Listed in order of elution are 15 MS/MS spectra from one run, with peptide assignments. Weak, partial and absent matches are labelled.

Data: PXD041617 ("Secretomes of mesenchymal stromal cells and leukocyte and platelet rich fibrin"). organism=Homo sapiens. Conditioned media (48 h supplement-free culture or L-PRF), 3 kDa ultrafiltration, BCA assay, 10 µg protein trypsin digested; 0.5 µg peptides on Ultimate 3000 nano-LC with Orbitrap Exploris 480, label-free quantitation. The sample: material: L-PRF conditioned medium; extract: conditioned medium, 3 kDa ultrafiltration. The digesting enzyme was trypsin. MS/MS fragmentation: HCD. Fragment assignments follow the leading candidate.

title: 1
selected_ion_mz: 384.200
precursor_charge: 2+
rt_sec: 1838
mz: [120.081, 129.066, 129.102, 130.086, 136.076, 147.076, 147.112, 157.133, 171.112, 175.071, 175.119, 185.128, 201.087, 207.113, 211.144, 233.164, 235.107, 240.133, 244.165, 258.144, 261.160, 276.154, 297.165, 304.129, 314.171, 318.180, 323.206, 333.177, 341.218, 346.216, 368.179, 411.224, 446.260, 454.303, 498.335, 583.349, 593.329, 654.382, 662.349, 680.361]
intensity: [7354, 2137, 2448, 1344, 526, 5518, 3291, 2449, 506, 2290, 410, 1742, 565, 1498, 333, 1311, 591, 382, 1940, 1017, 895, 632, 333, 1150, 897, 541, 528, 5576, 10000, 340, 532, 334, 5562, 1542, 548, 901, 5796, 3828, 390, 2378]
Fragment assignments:
120.081 → imm(F)
129.102 → y1-H2O
130.086 → y1-NH3
147.076 → a2
147.112 → y1
171.112 → int LG
175.071 → b2
207.113 → int SF-CO
233.164 → int FL-CO
235.107 → int SF
258.144 → y2-H2O
261.160 → int FL
276.154 → y2
297.165 → y5++
304.129 → b3-H2O
318.180 → int FLG
333.177 → y3
446.260 → y4
593.329 → y5
662.349 → y6-H2O
680.361 → y6
Proposed sequence: SSFLGEK
Conf.: very high
Mods: none | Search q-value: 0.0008 | Protein: Complement C4-B (C4B, P0C0L5)

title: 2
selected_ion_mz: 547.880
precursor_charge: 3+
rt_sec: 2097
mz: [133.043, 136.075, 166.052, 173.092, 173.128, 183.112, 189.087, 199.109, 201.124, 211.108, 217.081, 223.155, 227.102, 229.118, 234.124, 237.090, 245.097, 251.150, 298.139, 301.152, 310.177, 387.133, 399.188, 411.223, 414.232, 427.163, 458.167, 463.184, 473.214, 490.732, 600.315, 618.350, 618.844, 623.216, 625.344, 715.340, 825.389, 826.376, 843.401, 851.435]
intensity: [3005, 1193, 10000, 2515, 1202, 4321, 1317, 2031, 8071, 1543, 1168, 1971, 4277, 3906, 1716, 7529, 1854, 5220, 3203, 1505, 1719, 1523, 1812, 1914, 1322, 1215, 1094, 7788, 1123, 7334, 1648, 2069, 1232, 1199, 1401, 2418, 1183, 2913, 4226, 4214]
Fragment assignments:
133.043 → imm(C(cam))
166.052 → y1
173.092 → y2-CH4SO
201.124 → a2
211.108 → b2-H2O
229.118 → b2
237.090 → y2
298.139 → int PEA
310.177 → b3-H2O
387.133 → int C[Carbamidomethyl]PE
399.188 → y4-CH4SO
411.223 → b4-H2O
458.167 → int C[Carbamidomethyl]PEA
463.184 → y4
623.216 → y5
Proposed sequence: EVVTSEDGSDC[Carbamidomethyl]PEAM[Oxidation]
Conf.: high
Mods: carbamidomethylation on C11 and oxidation on M15 | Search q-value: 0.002 | Protein: Fibrinogen alpha chain (FGA, P02671)

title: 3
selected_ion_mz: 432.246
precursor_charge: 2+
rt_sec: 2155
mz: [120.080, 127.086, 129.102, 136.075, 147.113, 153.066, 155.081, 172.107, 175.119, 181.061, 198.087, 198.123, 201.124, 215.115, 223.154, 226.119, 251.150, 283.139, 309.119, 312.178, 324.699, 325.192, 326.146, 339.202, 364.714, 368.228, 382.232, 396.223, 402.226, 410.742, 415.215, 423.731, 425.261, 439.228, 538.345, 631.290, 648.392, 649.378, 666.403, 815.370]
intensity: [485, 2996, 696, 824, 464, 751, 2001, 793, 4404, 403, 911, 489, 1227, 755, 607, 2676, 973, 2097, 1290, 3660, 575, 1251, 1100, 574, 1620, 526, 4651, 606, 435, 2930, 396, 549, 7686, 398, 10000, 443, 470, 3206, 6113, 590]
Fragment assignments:
175.119 → y1
198.087 → b2
198.123 → int PQ-CO
223.154 → int LH-CO
226.119 → int PQ
251.150 → int LH
309.119 → b3-NH3
312.178 → y2
325.192 → y5-NH3++
326.146 → b3
339.202 → int PQI
382.232 → y6++
423.731 → parent-NH3++
425.261 → y3
439.228 → b4
538.345 → y4
649.378 → y5-NH3
666.403 → y5
Proposed sequence: [Carbamyl]-GPQILHR
Conf.: moderate

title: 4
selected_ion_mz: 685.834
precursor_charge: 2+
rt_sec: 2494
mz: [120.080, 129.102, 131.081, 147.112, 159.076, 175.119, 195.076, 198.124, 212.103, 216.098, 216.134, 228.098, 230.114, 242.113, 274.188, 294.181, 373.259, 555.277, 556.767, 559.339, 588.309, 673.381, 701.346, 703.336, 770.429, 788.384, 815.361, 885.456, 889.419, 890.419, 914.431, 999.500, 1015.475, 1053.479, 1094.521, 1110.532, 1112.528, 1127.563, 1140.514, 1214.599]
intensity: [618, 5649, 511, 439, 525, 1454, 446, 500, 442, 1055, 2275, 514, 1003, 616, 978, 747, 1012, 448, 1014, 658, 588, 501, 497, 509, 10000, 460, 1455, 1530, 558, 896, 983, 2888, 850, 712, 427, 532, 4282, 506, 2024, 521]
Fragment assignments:
120.080 → imm(F)
129.102 → y1-H2O
147.112 → y1
242.113 → b2-NH3
294.181 → y2
556.767 → y10++
815.361 → y7
914.431 → y8
1015.475 → y9
1094.521 → y10-H2O
1112.528 → y10
Proposed sequence: [Carbamyl]-SKPTVSSSMEFK
Conf.: high
Mods: carbamylation on the N-terminus | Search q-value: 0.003 | Protein: Apolipoprotein B-100 (APOB, P04114)

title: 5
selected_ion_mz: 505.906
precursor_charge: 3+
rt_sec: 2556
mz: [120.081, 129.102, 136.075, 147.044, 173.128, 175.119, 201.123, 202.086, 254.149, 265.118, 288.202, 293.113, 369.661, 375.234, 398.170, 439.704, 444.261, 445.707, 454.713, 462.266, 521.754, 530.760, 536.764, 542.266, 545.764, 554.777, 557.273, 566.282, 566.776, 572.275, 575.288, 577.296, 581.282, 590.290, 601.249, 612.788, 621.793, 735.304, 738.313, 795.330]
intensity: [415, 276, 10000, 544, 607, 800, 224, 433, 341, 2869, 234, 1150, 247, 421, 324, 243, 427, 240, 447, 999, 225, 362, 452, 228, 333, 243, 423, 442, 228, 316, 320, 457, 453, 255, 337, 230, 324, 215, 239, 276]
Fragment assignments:
136.075 → imm(Y)
173.128 → int SI-CO
175.119 → y1
201.123 → int SI
265.118 → a2
288.202 → y2
293.113 → b2
369.661 → y6++
375.234 → y3
444.261 → y4-H2O
462.266 → y4
601.249 → y5
738.313 → y6
Proposed sequence: YEASILTHDSSIR, carrying an aluminium ion in place of three protons (+23.958 Da) at an undetermined site
Conf.: high
Protein: Fibrinogen gamma chain (FGG, P02679)

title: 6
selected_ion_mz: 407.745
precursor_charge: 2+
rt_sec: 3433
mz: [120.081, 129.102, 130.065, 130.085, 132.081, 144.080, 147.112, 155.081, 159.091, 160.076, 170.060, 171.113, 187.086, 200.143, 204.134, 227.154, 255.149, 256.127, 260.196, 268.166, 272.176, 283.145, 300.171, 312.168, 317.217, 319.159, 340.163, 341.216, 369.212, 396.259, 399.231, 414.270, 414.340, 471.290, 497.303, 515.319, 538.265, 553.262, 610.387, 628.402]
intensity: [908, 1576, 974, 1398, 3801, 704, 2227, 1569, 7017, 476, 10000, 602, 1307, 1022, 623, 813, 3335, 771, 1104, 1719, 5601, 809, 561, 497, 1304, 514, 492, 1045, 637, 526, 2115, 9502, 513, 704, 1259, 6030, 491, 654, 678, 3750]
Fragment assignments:
129.102 → y1-H2O
130.085 → y1-NH3
147.112 → y1
155.081 → int PG
159.091 → imm(W)
171.113 → int GL
256.127 → int TPG
260.196 → y2
268.166 → int PGL
272.176 → a2
300.171 → b2
317.217 → y3
369.212 → int ITPG
396.259 → y4-H2O
399.231 → parent-NH3++
414.270 → y4
497.303 → y5-H2O
515.319 → y5
610.387 → y6-H2O
628.402 → y6
Proposed sequence: WITPGLK
Conf.: very high
Mods: none | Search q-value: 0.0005 | Protein: Alpha-1B-glycoprotein (A1BG, P04217)

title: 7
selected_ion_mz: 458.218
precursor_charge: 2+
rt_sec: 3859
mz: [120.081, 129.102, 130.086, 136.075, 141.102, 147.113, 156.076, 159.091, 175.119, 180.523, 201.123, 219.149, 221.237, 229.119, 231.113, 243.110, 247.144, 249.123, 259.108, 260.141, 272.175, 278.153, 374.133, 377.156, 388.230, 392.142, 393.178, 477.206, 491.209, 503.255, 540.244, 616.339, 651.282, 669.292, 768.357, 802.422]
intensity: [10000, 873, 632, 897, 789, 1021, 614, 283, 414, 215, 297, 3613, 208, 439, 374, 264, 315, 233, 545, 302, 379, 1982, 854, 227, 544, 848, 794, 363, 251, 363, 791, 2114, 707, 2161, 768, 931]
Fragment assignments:
120.081 → imm(F)
129.102 → y1-H2O
130.086 → y1-NH3
147.113 → y1
201.123 → int VE-CO
219.149 → a2
229.119 → int VE
247.144 → b2
260.141 → y2-H2O
278.153 → y2
374.133 → int EFD-H2O
392.142 → int EFD
393.178 → y3
540.244 → y4
651.282 → y5-H2O
669.292 → y5
768.357 → y6
Proposed sequence: FVEFDMK
Conf.: very high
Mods: none | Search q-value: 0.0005

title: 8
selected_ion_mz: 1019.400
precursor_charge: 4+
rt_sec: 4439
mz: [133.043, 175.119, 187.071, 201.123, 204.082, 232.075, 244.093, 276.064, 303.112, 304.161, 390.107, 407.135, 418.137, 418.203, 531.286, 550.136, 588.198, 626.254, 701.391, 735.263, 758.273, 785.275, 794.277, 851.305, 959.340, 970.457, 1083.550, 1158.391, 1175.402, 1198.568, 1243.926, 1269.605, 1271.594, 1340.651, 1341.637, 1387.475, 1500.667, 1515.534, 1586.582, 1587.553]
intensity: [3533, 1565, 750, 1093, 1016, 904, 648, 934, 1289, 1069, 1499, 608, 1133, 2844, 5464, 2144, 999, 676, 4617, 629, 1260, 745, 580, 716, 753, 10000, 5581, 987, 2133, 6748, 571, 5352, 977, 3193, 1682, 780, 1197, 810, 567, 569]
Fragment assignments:
133.043 → a1
175.119 → y1
187.071 → int AD
204.082 → int AC[Carbamidomethyl]-CO
232.075 → int AC[Carbamidomethyl]
244.093 → int DQ
276.064 → b2
303.112 → int AC[Carbamidomethyl]A
304.161 → y2
390.107 → b3
418.137 → int DAC[Carbamidomethyl]A
418.203 → y3
531.286 → y4
550.136 → b4
588.198 → b9++
701.391 → y6
758.273 → b12++
785.275 → b13-NH3++
851.305 → b14++
959.340 → b16++
970.457 → y9
1083.550 → y10
1175.402 → b9
1198.568 → y11
1243.926 → b22-NH3++
1269.605 → y12
1340.651 → y13
1387.475 → b11
1500.667 → y14
1515.534 → b12
1586.582 → b13
Proposed sequence: C[Carbamidomethyl]DNC[Carbamidomethyl]PYNHNPDQADTDNNGEGDAC[Carbamidomethyl]AADID[Dehydrated]GDGILNER
Conf.: low
Alternative assignments: C[Carbamidomethyl]DNC[Carbamidomethyl]PYNHNPDQADTDNNGEGDAC[Carbamidomethyl]AADIDGD[Dehydrated]GILNER (low)
The fragments leave the site open.
Protein: Thrombospondin-1 (THBS1, P07996)

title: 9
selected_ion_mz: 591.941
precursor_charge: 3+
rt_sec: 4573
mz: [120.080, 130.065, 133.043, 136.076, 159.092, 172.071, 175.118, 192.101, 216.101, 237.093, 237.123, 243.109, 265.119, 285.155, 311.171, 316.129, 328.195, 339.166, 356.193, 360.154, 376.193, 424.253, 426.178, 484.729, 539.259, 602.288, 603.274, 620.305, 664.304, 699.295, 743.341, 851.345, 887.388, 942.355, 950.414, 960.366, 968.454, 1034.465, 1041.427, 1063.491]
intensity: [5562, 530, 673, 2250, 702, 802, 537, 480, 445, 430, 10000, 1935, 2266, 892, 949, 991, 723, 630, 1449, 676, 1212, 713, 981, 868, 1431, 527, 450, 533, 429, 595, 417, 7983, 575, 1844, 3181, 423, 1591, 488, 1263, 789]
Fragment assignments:
133.043 → imm(C(cam))
136.076 → imm(Y)
175.118 → y1
237.123 → a2
243.109 → int GNA
265.119 → b2
285.155 → int LGN
356.193 → int LGNA
376.193 → y4
539.259 → y5
602.288 → b6-H2O
603.274 → b6-NH3
620.305 → b6
699.295 → y6
942.355 → y8
1041.427 → y9
Proposed sequence: TYLGNALVC[Carbamidomethyl]T[Dehydrated]C[Carbamidomethyl]YGGSR
Conf.: high
Mods: carbamidomethylation on C9, dehydration on T10 and carbamidomethylation on C11 | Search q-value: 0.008 | Protein: Fibronectin (FN1, P02751)

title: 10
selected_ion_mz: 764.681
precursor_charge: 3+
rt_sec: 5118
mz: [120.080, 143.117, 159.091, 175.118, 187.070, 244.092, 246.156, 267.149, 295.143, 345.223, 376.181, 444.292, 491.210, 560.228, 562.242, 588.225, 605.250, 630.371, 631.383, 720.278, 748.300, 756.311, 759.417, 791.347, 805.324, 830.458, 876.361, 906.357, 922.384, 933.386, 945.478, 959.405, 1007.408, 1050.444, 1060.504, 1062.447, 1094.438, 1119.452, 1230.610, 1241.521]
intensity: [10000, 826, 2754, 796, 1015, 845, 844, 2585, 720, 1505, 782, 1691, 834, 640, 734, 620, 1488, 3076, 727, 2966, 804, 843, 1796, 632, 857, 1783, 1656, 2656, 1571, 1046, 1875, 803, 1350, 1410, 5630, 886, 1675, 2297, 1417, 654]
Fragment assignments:
120.080 → imm(F)
159.091 → imm(W)
175.118 → y1
187.070 → int GE
244.092 → int GEG
246.156 → y2
345.223 → y3
444.292 → y4
560.228 → b12++
562.242 → b5
630.371 → y5
748.300 → b7
759.417 → y6
805.324 → b8
830.458 → y7
876.361 → b9
933.386 → b10
945.478 → y8
1050.444 → b21-H2O++
1060.504 → y9
1119.452 → b12
1230.610 → y11
Proposed sequence: FGHGYGEGAGEGIDDAEWVVAR
Conf.: very high
Mods: none | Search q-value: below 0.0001 | Protein: EH domain-containing protein 3 (EHD3, Q9NZN3)

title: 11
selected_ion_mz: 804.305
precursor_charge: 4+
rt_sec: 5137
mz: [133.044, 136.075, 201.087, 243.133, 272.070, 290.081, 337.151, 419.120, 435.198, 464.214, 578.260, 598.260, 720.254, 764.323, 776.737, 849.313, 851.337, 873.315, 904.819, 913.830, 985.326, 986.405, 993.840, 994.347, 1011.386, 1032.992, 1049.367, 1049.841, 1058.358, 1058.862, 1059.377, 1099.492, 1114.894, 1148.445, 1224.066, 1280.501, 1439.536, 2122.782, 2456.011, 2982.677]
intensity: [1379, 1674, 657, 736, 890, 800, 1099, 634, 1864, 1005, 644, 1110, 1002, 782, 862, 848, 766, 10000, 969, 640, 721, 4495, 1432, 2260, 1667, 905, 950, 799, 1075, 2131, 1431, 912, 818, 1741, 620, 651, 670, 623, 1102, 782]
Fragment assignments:
133.044 → imm(C(cam))
136.075 → imm(Y)
243.133 → int LE
272.070 → int EC[Carbamidomethyl]-H2O
290.081 → int EC[Carbamidomethyl]
435.198 → b3
464.214 → y4
578.260 → y5
598.260 → b4
720.254 → y12++
764.323 → y7
849.313 → y14++
851.337 → y8
873.315 → b6
904.819 → y15-H2O++
913.830 → y15++
985.326 → y16-NH3++
986.405 → b7
993.840 → y16++
994.347 → y9-NH3
1011.386 → y9
1049.367 → y17-H2O++
1049.841 → y17-NH3++
1058.358 → y17++
1058.862 → y17++ 13C
1099.492 → b8
1114.894 → y18++
1148.445 → y10
1439.536 → y12
Proposed sequence: RYDYC[Carbamidomethyl]DILEC[Carbamidomethyl]EEEC[Carbamidomethyl]MHC[Carbamidomethyl]SGENYD[Dehydrated]GK
Conf.: high
Mods: carbamidomethylation on C5, carbamidomethylation on C10, carbamidomethylation on C14, carbamidomethylation on C17 and dehydration on D23 | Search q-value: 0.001 | Protein: Plasminogen (PLG, P00747)

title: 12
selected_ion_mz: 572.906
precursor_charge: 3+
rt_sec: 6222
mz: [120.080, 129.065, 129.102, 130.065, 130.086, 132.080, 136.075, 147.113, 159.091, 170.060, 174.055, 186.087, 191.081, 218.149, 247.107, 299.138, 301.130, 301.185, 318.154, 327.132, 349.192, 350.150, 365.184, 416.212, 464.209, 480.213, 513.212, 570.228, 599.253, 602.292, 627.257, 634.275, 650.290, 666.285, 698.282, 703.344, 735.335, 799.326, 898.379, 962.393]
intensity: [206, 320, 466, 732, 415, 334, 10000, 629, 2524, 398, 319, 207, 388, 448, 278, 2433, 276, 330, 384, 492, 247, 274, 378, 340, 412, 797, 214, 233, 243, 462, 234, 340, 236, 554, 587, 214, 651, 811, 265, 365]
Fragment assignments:
129.102 → y1-H2O
130.086 → y1-NH3
136.075 → imm(Y)
147.113 → y1
159.091 → imm(W)
186.087 → int GQ
218.149 → y2
299.138 → a2
301.130 → int WGG
301.185 → y3-CH4SO
327.132 → b2
350.150 → int YW
365.184 → y3
416.212 → y4-CH4SO
480.213 → y4
513.212 → b3
570.228 → b4
627.257 → b5
698.282 → y5
799.326 → y6
962.393 → y7
Proposed sequence: YYWGGQYTW[Dioxidation]DM[Oxidation]AK
Conf.: high
Mods: dioxidation on W9 and oxidation on M11 | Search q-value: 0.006 | Protein: Fibrinogen beta chain (FGB, P02675)

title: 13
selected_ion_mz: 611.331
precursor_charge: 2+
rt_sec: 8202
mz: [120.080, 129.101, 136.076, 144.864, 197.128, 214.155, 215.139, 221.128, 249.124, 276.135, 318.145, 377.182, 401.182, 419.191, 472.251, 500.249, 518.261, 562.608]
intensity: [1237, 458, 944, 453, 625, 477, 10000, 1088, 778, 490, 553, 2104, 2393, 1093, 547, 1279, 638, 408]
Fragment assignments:
120.080 → imm(F)
136.076 → imm(Y)
197.128 → y2-H2O
215.139 → y2
221.128 → a2
249.124 → b2
276.135 → int FQ
318.145 → int PGY
377.182 → b3
419.191 → int PGYT
472.251 → b4-H2O
518.261 → int PGYTV
Proposed sequence: TFQIPGYTVPV
Conf.: moderate

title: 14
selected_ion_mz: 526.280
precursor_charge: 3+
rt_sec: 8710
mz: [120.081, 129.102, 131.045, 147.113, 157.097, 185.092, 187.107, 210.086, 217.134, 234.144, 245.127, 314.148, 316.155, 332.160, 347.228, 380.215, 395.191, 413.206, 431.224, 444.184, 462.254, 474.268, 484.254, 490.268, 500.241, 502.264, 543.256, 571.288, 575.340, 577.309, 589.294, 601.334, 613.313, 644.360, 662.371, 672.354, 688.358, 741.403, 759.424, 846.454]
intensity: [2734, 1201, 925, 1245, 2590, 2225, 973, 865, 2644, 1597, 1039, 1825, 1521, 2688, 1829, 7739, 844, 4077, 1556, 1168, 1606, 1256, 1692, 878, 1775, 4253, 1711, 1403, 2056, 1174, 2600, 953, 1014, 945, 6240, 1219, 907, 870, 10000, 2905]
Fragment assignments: none made
Proposed sequence: unknown

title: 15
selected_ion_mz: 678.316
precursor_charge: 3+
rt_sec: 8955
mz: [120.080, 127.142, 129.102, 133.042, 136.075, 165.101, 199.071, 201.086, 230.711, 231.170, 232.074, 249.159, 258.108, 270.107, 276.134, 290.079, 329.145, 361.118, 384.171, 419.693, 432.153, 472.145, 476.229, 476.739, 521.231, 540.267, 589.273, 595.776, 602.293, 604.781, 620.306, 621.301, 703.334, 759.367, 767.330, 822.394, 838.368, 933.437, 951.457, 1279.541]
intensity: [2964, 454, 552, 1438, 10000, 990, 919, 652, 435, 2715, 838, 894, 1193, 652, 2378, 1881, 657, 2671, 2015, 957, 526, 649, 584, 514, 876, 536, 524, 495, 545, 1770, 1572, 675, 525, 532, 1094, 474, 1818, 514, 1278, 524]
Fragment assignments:
120.080 → imm(F)
133.042 → imm(C(cam))
136.075 → imm(Y)
201.086 → int EA
231.170 → y2
232.074 → int AC[Carbamidomethyl]
258.108 → int QE
276.134 → b2
290.079 → int C[Carbamidomethyl]E
329.145 → int QEA
361.118 → int EAC[Carbamidomethyl]
432.153 → int AC[Carbamidomethyl]EA
521.231 → b5
602.293 → b6-H2O
620.306 → b6
703.334 → b7-CH4SO
767.330 → b7
838.368 → b8
933.437 → b9-H2O
951.457 → b9
Proposed sequence: FQSSAVM[Oxidation]ALQEAC[Carbamidomethyl]EAYLV
Conf.: high
Mods: oxidation on M7 and carbamidomethylation on C13 | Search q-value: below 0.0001 | Protein: Histone H3.1 (H3C1, P68431)